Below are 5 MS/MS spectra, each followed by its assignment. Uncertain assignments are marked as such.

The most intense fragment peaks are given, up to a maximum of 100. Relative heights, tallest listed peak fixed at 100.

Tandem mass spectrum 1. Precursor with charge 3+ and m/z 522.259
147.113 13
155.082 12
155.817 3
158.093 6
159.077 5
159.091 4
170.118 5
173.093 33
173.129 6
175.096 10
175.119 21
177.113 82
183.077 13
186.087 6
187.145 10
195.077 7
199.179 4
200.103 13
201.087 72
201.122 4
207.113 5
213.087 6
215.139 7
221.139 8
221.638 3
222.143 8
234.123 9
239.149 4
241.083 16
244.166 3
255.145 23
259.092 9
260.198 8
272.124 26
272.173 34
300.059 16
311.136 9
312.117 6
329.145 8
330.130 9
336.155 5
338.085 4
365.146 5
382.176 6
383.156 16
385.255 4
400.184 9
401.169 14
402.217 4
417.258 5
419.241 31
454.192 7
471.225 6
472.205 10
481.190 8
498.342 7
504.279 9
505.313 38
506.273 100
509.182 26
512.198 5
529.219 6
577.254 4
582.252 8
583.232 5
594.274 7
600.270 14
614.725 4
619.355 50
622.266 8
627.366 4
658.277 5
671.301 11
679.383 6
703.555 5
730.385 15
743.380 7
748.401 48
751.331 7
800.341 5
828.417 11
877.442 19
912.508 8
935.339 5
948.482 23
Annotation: -
Best hit: no peptide assigned

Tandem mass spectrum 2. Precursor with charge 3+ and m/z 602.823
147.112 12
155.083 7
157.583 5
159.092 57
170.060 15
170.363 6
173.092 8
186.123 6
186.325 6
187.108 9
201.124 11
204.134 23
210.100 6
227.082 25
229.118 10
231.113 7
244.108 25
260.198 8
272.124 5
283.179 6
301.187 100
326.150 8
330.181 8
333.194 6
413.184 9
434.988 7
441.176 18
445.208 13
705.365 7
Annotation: -
Best hit: unknown

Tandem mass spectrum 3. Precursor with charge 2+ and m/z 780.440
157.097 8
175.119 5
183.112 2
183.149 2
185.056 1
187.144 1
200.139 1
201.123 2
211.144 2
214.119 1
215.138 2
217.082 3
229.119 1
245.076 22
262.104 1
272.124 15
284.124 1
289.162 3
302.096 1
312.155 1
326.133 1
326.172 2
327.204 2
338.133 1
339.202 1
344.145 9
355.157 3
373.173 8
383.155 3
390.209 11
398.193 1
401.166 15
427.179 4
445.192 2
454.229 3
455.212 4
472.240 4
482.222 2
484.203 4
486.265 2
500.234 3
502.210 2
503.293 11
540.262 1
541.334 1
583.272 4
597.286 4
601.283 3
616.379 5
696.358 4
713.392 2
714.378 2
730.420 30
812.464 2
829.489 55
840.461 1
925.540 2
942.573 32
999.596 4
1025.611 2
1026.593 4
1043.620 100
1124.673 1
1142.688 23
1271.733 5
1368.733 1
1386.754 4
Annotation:
175.12 → y1
289.16 → y2
327.20 → b4
541.33 → b6
925.54 → b9
1124.67 → b11
1271.73 → b12
1368.73 → b13-NH3
Best hit: AALATLERVAKM(+15.99)NR, 0.60

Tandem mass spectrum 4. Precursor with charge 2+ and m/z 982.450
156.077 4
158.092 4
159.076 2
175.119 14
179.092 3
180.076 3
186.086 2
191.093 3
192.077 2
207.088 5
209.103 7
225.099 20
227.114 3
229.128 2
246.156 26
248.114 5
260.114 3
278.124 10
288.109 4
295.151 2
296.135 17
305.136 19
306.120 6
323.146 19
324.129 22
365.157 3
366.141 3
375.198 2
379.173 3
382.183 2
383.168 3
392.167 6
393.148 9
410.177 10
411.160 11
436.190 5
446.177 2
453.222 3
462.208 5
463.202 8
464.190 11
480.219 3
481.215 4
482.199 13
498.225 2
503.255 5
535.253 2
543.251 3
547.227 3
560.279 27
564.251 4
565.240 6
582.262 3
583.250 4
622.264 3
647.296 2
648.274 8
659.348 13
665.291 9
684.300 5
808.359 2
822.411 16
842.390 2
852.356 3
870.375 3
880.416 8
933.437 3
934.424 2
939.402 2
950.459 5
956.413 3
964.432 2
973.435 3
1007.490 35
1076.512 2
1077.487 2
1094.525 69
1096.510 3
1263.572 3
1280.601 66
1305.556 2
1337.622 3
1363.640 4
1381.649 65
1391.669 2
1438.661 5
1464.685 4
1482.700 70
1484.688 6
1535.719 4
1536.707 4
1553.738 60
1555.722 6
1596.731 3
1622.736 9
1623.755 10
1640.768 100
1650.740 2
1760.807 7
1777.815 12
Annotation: -
Best hit: none found

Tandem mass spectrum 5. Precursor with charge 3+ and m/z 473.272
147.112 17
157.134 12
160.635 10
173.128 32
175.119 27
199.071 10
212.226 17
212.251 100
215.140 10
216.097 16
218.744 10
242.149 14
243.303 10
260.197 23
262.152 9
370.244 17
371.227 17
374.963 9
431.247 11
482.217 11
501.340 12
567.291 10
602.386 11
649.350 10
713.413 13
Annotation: -
Best hit: unassigned

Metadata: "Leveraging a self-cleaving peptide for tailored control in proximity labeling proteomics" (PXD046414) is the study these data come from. The sample was sourced from Homo sapiens. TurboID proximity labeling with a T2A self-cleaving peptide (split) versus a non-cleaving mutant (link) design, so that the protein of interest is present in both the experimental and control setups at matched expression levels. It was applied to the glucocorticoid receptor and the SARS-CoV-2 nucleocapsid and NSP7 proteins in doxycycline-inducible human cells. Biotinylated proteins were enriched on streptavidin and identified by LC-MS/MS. Protein digestion was performed with trypsin. The instrument was Q Exactive HF. Where isotope peaks gave a fragment's charge, it was converted to its singly charged m/z.